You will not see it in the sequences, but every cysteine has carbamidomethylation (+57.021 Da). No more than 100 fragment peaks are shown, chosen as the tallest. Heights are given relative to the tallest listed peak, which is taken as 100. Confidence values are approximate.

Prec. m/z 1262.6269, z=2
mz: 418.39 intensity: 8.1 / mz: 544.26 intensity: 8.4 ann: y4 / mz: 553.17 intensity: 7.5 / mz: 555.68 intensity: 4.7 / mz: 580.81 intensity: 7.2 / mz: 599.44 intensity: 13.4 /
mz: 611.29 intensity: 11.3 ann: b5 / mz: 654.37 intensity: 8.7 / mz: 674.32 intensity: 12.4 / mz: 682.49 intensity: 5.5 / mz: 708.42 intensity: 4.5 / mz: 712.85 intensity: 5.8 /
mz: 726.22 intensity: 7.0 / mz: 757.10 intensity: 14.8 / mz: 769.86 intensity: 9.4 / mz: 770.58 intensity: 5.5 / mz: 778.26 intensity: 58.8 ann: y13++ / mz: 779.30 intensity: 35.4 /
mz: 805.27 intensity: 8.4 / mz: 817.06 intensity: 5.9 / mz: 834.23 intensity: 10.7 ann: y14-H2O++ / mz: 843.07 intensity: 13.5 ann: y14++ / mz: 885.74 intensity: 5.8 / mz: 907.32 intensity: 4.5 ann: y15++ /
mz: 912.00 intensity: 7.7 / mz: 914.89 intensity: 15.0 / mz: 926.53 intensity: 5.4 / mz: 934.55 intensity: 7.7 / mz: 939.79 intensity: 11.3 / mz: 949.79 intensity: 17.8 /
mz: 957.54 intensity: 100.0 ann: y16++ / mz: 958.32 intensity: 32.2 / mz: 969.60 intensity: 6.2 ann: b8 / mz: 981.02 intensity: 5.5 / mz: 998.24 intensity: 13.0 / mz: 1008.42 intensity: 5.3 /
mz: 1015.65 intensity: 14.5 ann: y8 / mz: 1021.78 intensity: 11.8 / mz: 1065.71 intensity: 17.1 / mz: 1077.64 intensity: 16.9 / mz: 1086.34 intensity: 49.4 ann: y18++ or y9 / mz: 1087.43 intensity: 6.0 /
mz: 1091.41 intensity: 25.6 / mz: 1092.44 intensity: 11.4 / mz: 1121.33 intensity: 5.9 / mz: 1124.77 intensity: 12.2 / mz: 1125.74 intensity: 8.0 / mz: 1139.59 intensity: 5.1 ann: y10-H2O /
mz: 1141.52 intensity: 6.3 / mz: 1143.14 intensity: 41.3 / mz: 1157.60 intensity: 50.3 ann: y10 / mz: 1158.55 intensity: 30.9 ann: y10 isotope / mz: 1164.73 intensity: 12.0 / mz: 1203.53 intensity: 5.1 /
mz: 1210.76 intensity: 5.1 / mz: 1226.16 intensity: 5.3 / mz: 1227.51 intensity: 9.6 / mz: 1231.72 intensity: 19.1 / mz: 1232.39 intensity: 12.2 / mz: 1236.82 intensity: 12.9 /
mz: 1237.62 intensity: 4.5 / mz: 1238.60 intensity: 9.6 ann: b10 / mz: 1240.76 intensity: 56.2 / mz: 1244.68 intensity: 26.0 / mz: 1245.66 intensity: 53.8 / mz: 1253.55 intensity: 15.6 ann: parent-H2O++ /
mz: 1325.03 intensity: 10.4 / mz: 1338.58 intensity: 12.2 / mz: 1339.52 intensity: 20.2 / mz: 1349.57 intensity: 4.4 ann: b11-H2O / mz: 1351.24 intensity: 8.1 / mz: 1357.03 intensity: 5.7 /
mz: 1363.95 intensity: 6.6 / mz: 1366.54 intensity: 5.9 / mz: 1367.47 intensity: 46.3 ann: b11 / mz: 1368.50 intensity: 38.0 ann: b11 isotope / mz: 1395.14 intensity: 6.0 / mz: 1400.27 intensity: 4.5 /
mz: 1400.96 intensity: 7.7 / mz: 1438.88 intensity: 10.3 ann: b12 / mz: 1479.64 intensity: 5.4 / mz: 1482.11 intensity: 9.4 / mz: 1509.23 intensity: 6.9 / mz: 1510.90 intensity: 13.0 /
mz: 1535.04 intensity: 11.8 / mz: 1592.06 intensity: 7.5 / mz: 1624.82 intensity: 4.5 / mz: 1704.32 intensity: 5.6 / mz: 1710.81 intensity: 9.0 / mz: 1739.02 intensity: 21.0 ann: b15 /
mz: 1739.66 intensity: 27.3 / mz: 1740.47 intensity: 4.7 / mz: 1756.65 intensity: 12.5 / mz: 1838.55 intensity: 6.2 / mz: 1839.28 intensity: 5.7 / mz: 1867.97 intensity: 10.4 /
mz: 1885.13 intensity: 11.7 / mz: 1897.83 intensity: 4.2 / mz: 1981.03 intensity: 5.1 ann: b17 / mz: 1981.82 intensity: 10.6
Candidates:
1. [Gln->pyro-Glu]-QELQETQERLEAATQQNQQLR (99%)
Mods: cyclisation to pyroglutamate on the N-terminus
Formula: C103H170N34O40
Precursor mass error: +3.1 ppm
Cleavages seen: 10 of 20
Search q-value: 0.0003
Taxon: Homo sapiens
Order not fixed by the main ion series: Q1-E5, R9-L10, T14-Q15, Q16-N17, Q18-R21

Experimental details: Organism(s): Homo sapiens. The sample: material: cultured cells; health: colorectal cancer; mixed cell lines: SW480 (non-metastatic) and SW620 (metastatic). Proteolysis: trypsin. The peptides were measured on LTQ Orbitrap Velos. The fragment scans are low resolution (about ±0.5 m/z).